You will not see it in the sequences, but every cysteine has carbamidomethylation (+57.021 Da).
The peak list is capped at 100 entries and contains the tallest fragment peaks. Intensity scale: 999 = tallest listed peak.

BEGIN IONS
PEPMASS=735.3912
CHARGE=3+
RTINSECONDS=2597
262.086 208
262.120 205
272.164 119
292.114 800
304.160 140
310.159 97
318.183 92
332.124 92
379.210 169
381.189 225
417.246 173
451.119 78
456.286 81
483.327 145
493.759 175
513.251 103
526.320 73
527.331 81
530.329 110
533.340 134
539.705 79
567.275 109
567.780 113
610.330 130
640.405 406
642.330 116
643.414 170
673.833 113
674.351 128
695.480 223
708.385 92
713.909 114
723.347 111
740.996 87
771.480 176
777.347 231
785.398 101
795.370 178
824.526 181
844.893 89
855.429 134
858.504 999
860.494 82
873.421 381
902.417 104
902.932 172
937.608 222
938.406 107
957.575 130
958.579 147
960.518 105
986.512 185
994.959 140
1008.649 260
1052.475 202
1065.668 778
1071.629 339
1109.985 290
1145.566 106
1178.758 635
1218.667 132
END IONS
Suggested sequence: ASK(bio)AFAAIM(ox)NVSQLLLER [moderate, 80%] / something unlisted [very low, 20%]
Interpreted peaks:
| m/z | ion |
|---|---|
| 304.160 | y2 |
| 417.246 | y3 |
| 530.329 | y4 |
| 643.414 | y5 |
| 771.480 | y6 |
| 858.504 | y7 |
| 957.575 | y8 |
| 1071.629 | y9 |
| 1218.667 | y10 |
| 513.251 | b3 |
| 873.421 | b7 |
| 986.512 | b8 |
| 493.759 | b8 2+ |
| 567.275 | b9 2+ |
| 673.833 | b11 2+ |
| 855.429 | b7-H2O |
| 567.780 | b9 2+ M+1 |
| 958.579 | y8 M+1 |

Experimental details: organism=Myxococcus xanthus. Experimental condition: material: cells; treatment: biotin 100 µM and cephalexin 35 µg/ml; time: 4 h; medium: 1% CTT liquid medium; extract: streptavidin enrichment of biotinylated proteins, on-bead tryptic digest. Digested with trypsin. Fragmentation was carried out by HCD, with Orbitrap Exploris 480 as the instrument.